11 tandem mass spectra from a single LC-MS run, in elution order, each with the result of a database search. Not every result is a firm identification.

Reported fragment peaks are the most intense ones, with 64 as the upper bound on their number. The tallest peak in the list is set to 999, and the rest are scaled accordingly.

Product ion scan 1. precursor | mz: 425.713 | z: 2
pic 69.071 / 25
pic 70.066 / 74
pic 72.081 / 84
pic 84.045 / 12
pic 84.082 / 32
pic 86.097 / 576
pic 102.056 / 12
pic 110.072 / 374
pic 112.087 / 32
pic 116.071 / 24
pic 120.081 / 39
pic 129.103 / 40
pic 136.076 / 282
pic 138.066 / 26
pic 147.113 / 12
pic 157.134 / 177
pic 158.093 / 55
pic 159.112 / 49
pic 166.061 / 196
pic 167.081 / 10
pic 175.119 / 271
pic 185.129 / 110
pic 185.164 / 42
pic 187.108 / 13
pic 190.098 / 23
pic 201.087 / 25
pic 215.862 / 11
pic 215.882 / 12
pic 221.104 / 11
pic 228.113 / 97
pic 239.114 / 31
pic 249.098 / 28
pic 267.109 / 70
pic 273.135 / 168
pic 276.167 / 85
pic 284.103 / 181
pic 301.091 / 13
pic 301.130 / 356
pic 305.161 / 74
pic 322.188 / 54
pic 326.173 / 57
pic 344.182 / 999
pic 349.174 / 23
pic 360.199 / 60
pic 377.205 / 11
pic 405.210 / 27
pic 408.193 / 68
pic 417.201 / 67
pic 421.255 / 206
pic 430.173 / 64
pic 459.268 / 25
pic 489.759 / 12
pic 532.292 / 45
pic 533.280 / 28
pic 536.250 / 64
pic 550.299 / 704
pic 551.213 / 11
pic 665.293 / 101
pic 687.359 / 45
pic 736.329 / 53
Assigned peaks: 175.12 y1+, 276.17 y2+, 405.21 y3+, 536.25 y4+, 665.29 y5+, 736.33 y6+, 185.13 b2+, 158.09 y1-NH3+, 157.13 a2+, 84.05 imm. E-H2O, 86.10 imm. L/I, 102.06 imm. E, 112.09 imm. R-NH3
Ranked matches:
* IAEMETR isolated at M+1, probability 90%

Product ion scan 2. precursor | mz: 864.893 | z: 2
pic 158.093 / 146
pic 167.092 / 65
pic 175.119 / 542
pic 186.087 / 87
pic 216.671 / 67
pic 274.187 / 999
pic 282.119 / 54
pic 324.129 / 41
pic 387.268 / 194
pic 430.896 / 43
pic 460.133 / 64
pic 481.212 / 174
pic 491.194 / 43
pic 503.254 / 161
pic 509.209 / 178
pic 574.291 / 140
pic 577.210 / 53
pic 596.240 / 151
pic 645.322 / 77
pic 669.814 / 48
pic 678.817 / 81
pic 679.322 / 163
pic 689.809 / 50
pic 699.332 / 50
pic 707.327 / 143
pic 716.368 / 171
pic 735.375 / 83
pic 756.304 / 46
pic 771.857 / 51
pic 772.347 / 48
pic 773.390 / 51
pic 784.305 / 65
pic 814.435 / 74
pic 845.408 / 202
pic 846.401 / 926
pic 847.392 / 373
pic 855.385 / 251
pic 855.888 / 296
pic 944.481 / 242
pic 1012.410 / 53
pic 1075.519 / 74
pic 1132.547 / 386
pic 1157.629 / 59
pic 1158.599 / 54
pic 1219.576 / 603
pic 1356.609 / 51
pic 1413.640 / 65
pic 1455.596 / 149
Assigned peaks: 175.12 y1+, 274.19 y2+, 503.25 y5+, 574.29 y6+, 645.32 y7+, 716.37 y8+, 845.41 y9+, 944.48 y10+, 1075.52 y11+, 1132.55 y12+, 1219.58 y13+, 1356.61 y14+, 678.82 y14++, 1413.64 y15+, 707.33 y15++, 771.86 y16++, 186.09 b2+, 509.21 b5+, 596.24 b6+, 784.31 b8+, 1012.41 b10+, 699.33 y8-NH3+, 669.81 y14-H2O++, 491.19 b5-H2O+, 158.09 a2+, 481.21 a5+, 756.30 a8+, 855.39 parent-H2O++, 855.89 parent-NH3++, 282.12 GHS internal, 324.13 EGH internal, 679.32 y14++ isotope
Ranked matches:
* NAEGHSGMVEAAAGGDVR isolated at M+1, probability 99%

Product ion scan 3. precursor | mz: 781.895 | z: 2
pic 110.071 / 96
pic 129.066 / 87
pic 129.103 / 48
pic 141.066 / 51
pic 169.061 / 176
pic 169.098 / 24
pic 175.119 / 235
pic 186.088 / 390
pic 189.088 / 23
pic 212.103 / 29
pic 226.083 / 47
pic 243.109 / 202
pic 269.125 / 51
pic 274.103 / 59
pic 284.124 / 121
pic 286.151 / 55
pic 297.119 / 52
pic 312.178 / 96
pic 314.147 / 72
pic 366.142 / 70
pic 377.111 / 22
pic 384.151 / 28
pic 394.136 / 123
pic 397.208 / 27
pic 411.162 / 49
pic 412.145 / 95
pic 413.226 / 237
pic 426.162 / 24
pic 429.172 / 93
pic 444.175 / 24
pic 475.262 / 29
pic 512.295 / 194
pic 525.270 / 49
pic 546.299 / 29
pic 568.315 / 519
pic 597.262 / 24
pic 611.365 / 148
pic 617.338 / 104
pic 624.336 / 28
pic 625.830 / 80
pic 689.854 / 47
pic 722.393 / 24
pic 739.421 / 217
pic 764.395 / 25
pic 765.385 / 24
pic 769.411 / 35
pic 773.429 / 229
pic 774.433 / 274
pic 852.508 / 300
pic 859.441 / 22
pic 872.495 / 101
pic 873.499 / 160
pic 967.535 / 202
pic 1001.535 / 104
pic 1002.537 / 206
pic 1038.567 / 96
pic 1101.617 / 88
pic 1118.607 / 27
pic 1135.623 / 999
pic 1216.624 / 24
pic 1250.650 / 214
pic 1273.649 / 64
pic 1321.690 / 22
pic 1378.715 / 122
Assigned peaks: 175.12 y1+, 475.26 y5+, 546.30 y6+, 617.34 y7+, 773.43 y9+, 872.50 y10+, 1001.54 y11+, 189.09 b2+, 444.18 b5-H2O+, 774.43 y9+ isotope, 873.50 y10+ isotope, 1002.54 y11+ isotope
Ranked matches:
* TSTGDVEVGVAAGTAAR isolated at M+1, probability 90%

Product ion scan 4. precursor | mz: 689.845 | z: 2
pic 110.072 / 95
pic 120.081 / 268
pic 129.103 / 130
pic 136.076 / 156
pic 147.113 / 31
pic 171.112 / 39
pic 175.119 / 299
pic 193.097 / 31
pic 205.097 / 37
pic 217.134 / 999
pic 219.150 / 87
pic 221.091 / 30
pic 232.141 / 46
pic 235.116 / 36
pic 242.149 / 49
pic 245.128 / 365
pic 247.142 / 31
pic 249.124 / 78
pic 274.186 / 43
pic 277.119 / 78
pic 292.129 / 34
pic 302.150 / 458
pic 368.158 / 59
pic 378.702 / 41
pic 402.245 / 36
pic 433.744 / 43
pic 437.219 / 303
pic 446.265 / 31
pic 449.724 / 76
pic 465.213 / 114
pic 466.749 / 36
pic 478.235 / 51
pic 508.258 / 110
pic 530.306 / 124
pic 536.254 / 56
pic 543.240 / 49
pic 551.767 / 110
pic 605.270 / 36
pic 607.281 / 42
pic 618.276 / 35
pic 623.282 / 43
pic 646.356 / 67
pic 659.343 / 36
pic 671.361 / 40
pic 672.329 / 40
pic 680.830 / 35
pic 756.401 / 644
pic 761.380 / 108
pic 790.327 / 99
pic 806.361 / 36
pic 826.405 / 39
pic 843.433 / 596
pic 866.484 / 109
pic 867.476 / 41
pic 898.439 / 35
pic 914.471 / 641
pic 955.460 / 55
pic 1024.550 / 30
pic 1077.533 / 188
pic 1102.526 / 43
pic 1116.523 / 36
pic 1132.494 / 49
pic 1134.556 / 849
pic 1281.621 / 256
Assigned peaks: 175.12 y1+, 274.19 y2+, 402.25 y3+, 530.31 y4+, 659.34 y5+, 756.40 y6+, 378.70 y6++, 843.43 y7+, 914.47 y8+, 1077.53 y9+, 1134.56 y10+, 1281.62 y11+, 245.13 b2+, 302.15 b3+, 465.21 b4+, 536.25 b5+, 623.28 b6+, 826.41 y7-NH3+, 605.27 b6-H2O+, 217.13 a2+, 437.22 a4+, 508.26 a5+, 680.83 parent-H2O++, 193.10 GY-CO internal, 205.10 FG internal, 221.09 GY internal, 292.13 GYA internal, 368.16 FGY internal, 120.08 imm. F, 136.08 imm. Y
Ranked matches:
* PFGYASPEQQVR, probability 99%

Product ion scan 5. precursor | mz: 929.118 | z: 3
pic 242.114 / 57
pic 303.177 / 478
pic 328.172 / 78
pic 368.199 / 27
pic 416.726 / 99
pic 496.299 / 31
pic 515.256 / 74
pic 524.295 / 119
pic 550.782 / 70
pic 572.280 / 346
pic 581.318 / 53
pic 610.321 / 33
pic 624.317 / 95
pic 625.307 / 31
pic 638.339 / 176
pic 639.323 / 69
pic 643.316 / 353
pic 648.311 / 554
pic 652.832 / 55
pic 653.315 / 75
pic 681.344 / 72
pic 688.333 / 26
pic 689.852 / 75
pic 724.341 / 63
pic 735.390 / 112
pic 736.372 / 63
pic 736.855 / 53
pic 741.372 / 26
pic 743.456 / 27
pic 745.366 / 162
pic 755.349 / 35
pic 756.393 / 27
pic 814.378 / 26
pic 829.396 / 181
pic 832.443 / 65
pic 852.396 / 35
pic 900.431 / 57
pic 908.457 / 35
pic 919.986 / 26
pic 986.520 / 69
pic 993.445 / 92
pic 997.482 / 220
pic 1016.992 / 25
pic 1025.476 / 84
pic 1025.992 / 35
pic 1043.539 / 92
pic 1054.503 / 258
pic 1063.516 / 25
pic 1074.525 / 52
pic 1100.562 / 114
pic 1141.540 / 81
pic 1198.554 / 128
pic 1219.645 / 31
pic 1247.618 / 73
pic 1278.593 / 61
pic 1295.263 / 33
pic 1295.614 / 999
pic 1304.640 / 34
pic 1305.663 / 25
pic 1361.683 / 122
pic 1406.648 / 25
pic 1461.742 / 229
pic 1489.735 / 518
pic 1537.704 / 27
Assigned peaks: 303.18 y2+, 515.26 y4+, 572.28 y5+, 643.32 y6+, 829.40 y7+, 900.43 y8+, 997.48 y9+, 1054.50 y10+, 1141.54 y11+, 1198.55 y12+, 1295.61 y13+, 648.31 y13++, 1537.70 y16+, 1025.48 y22++, 328.17 b4+, 524.30 b6+, 581.32 b7+, 638.34 b8+, 735.39 b9+, 368.20 b9++, 832.44 b10+, 416.73 b10++, 986.52 b12+, 1043.54 b13+, 1100.56 b14+, 550.78 b14++, 1247.62 b15+, 624.32 b15++, 1304.64 b16+, 652.83 b16++, 1361.68 b17+, 681.34 b17++, 1489.74 b18+, 745.37 b18++, 625.31 y6-H2O+, 1278.59 y13-NH3+, 1406.65 y14-NH3+, 736.37 b18-H2O++, 736.86 b18-NH3++, 496.30 a6+, 1461.74 a18+, 242.11 PGS internal
Ranked matches:
* GGGRPVGGPPPGGGFGGQPGSGPAWAGPDQR isolated at M+1, probability 99%

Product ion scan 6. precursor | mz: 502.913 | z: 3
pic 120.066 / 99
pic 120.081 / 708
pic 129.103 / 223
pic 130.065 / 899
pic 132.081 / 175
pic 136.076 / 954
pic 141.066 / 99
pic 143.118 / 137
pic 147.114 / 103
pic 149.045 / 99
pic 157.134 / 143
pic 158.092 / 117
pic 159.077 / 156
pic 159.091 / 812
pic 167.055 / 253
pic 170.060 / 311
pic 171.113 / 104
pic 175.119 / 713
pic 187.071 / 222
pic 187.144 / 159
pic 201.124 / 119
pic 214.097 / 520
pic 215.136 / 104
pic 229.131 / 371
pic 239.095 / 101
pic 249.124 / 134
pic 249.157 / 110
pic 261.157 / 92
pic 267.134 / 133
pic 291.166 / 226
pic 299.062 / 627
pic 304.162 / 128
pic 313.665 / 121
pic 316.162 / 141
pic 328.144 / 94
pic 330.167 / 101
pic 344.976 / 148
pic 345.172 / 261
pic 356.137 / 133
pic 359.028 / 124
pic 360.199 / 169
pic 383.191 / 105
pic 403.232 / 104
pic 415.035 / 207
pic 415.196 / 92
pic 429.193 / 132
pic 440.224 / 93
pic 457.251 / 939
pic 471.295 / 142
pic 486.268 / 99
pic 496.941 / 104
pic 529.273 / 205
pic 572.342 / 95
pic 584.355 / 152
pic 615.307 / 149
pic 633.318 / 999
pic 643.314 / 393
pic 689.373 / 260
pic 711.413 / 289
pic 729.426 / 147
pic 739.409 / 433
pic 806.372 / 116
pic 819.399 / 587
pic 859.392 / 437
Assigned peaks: 175.12 y1+, 360.20 y3+, 457.25 y4+, 229.13 y4++, 643.31 y6+, 806.37 y7+, 187.07 b2+, 158.09 y1-NH3+, 440.22 y4-NH3+, 859.39 y8-H2O+, 383.19 b4-H2O+, 159.08 a2+, 330.17 DLT internal, 136.08 imm. Y
Ranked matches:
* ADLTIDAYGEPANR isolated at M+1, probability 90%

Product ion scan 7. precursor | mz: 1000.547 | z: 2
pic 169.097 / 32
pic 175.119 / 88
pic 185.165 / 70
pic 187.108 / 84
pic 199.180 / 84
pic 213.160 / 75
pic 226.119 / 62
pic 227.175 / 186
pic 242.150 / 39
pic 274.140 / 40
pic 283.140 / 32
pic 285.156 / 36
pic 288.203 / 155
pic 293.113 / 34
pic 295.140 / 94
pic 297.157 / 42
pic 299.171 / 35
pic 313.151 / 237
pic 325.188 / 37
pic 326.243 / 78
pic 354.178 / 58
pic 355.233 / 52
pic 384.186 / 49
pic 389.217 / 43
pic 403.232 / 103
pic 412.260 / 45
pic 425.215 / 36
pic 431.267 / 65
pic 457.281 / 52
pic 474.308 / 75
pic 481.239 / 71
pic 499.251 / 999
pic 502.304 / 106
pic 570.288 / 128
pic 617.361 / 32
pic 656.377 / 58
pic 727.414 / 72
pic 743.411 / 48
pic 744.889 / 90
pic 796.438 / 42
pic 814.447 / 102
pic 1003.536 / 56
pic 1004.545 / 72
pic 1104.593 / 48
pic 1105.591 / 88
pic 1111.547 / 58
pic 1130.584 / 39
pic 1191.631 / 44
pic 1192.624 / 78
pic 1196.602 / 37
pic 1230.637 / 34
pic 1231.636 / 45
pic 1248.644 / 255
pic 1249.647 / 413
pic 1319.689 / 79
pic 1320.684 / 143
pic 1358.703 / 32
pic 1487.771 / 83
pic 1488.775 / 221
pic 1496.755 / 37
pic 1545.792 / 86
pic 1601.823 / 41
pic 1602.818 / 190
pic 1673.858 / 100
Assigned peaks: 175.12 y1+, 288.20 y2+, 617.36 y5+, 1003.54 y9+, 1104.59 y10+, 1191.63 y11+, 1248.64 y12+, 1319.69 y13+, 1487.77 y15+, 1601.82 y17+, 227.18 b2+, 326.24 b3+, 1230.64 y12-H2O+, 199.18 a2+, 226.12 GPA internal, 283.14 AGGP internal, 285.16 VAGG internal, 297.16 GPAA internal, 384.19 PAAGS internal, 1004.55 y9+ isotope, 1105.59 y10+ isotope, 1192.62 y11+ isotope, 1231.64 y12-H2O+ isotope, 1249.65 y12+ isotope, 1320.68 y13+ isotope, 1488.78 y15+ isotope, 1602.82 y17+ isotope
Ranked matches:
* LLVAGGPAAGSTGTVEEVTLR isolated at M+2, probability 99%

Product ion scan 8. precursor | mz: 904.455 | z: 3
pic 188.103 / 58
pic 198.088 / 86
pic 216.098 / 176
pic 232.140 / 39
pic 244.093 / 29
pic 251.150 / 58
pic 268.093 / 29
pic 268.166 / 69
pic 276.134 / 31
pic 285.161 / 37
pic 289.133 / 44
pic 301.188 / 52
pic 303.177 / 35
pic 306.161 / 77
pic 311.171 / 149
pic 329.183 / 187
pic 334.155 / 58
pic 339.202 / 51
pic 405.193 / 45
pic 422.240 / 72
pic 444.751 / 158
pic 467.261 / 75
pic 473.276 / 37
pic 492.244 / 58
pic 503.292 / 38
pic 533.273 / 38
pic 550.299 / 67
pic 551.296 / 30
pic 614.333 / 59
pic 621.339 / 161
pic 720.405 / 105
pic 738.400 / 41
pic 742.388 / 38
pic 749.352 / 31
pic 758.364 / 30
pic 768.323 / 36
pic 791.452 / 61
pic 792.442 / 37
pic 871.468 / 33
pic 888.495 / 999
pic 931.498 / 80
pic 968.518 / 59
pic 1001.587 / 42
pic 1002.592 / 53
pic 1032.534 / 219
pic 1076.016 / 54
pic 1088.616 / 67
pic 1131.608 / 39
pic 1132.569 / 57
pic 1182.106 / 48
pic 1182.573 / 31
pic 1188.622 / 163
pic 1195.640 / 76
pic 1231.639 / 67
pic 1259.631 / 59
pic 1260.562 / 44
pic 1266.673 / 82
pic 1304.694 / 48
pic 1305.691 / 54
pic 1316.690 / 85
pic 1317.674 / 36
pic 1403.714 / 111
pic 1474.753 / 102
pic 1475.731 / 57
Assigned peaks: 232.14 y2+, 968.52 y9+, 1195.64 y12+, 1266.67 y13+, 738.40 b7+, 550.30 y5-NH3+, 720.41 y7-NH3+, 791.45 y8-NH3+, 303.18 b6-H2O++, 749.35 b15-NH3++, 1259.63 b26-NH3++
Ranked matches:
* QRPALGDGPSGM(ox)FLAGGIC(cam)AGLVHVGR isolated at M+2, probability 30%
* Q(deam)RPALGDGPSGM(ox)FLAGGIC(cam)AGLVHVGR isolated at M+1, probability 25%
* anything else, probability 45%
Deamidation and a 13C precursor both add about 1 Da.

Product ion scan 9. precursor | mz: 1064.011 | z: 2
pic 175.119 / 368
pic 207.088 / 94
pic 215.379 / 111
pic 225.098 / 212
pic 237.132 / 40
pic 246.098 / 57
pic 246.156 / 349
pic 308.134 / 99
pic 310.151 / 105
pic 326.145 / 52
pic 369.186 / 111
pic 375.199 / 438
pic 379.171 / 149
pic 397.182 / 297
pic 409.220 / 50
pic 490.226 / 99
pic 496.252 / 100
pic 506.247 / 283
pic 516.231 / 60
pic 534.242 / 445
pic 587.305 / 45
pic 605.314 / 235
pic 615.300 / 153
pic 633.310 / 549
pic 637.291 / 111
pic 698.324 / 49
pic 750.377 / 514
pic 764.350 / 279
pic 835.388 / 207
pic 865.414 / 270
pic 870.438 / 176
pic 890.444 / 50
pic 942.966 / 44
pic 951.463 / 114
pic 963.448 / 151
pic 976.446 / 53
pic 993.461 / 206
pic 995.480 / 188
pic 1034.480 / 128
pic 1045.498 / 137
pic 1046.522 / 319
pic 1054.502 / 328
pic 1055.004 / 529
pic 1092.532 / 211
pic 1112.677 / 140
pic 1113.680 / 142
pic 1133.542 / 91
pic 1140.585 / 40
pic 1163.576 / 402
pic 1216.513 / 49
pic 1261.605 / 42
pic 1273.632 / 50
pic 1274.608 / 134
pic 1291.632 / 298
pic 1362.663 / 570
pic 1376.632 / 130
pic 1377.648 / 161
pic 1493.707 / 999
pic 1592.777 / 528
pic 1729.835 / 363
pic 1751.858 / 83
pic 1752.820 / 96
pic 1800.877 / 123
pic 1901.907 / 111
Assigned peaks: 175.12 y1+, 246.16 y2+, 375.20 y3+, 490.23 y4+, 637.29 y5+, 750.38 y6+, 865.41 y7+, 993.46 y8+, 1092.53 y9+, 1163.58 y10+, 1291.63 y11+, 1362.66 y12+, 1493.71 y13+, 1592.78 y14+, 1729.84 y15+, 1800.88 y16+, 1901.91 y17+, 951.46 y17++, 225.10 b2+, 326.15 b3+, 397.18 b4+, 534.24 b5+, 633.31 b6+, 764.35 b7+, 835.39 b8+, 963.45 b9+, 1034.48 b10+, 1133.54 b11+, 1261.61 b12+, 1376.63 b13+, 976.45 b18++, 1273.63 y11-H2O+, 1274.61 y11-NH3+, 207.09 b2-H2O+, 308.13 b3-H2O+, 379.17 b4-H2O+, 516.23 b5-H2O+, 615.30 b6-H2O+, 369.19 a4+, 506.25 a5+, 605.31 a6+, 1054.50 parent-H2O++, 1055.00 parent-NH3++, 237.13 HV internal, 310.15 TAH internal, 409.22 TAHV internal
Ranked matches:
* HSTAHVMAQAVQDLFDEAR isolated at M+1, probability 99%

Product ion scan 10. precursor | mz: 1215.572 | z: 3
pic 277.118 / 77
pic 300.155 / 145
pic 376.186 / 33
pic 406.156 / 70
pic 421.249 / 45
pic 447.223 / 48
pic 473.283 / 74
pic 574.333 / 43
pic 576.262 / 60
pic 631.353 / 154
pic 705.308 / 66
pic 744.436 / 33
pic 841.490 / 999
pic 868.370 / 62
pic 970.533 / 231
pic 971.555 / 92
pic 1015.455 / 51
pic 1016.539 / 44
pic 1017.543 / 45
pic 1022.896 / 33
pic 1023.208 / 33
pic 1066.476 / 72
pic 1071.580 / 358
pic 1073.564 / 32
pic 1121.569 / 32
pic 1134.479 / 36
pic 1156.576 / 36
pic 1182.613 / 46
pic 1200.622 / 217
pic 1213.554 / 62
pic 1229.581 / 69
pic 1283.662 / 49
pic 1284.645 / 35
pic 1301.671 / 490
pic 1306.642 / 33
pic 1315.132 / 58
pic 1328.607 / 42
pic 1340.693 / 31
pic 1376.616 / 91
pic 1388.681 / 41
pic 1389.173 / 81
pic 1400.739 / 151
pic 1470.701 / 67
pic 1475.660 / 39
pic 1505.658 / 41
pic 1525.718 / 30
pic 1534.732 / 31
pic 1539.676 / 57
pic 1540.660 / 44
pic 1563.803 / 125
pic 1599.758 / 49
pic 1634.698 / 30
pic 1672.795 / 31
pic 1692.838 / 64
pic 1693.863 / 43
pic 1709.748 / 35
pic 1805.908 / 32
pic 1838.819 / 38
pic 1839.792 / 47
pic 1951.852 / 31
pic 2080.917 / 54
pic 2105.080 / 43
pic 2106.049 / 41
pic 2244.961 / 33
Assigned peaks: 473.28 y5+, 574.33 y6+, 631.35 y7+, 744.44 y8+, 841.49 y9+, 421.25 y9++, 970.53 y10+, 1071.58 y11+, 1200.62 y12+, 1301.67 y13+, 1400.74 y14+, 1563.80 y15+, 1692.84 y16+, 2105.08 y20+, 1121.57 y21++, 1315.13 y26++, 1388.68 y27++, 1534.73 y29++, 1672.80 y31++, 300.16 b3+, 447.22 b4+, 576.26 b5+, 705.31 b6+, 868.37 b7+, 1709.75 b16+, 2080.92 b19+, 1182.61 y12-H2O+, 1283.66 y13-H2O+, 1284.65 y13-NH3+, 1525.72 y29-H2O++, 1213.55 b22-H2O++, 277.12 FE internal, 376.19 EVF internal, 1389.17 y27++ isotope
Ranked matches:
* AEVFEEYFGDGSAHGLELEYVTETEPLGTGGAIR isolated at M+1, probability 99%

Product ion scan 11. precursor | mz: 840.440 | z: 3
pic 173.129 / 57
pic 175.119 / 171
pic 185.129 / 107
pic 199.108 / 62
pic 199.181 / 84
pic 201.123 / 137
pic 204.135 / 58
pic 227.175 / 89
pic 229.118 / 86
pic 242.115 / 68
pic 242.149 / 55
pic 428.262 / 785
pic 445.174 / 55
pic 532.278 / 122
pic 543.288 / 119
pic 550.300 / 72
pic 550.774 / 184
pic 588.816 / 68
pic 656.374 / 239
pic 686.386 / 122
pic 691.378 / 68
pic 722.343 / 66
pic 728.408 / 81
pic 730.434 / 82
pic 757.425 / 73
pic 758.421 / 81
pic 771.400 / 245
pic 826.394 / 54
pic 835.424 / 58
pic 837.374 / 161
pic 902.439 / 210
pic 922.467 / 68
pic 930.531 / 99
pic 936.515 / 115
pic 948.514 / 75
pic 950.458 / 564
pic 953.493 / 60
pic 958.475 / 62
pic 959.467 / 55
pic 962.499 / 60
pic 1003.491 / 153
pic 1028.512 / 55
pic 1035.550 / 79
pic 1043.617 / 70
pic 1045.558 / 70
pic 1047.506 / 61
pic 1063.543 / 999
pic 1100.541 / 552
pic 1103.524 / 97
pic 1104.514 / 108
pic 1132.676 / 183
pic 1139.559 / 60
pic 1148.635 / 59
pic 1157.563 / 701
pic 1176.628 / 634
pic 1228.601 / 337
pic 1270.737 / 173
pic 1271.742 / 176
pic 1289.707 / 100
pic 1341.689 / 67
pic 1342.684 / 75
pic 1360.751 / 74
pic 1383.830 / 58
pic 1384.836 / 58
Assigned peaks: 175.12 y1+, 428.26 y4+, 543.29 y5+, 656.37 y6+, 771.40 y7+, 902.44 y8+, 1003.49 y9+, 1100.54 y10+, 550.77 y10++, 1157.56 y11+, 1228.60 y12+, 1341.69 y13+, 229.12 b2+, 550.30 b5+, 722.34 b7+, 837.37 b8+, 950.46 b9+, 1063.54 b10+, 532.28 b10++, 1176.63 b11+, 588.82 b11++, 1289.71 b12+, 1360.75 b13+, 1139.56 y11-H2O+, 922.47 b18-H2O++, 201.12 a2+, 1035.55 a10+, 1148.64 a11+, 185.13 LA internal, 199.11 PT internal, 199.18 IL-CO internal, 227.18 IL internal, 242.15 LAG internal, 445.17 PTMD internal, 1342.68 y13+ isotope
Ranked matches:
* DILAHGDDLLLLAGPTMDLDGPVR isolated at M+2, probability 99%

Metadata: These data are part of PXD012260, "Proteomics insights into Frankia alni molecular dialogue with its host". Taxonomy: Frankia alni ACN14a. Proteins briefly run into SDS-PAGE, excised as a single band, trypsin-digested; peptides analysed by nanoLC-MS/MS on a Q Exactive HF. Conditions of this sample: strain: ACN14a. Cleaved with trypsin.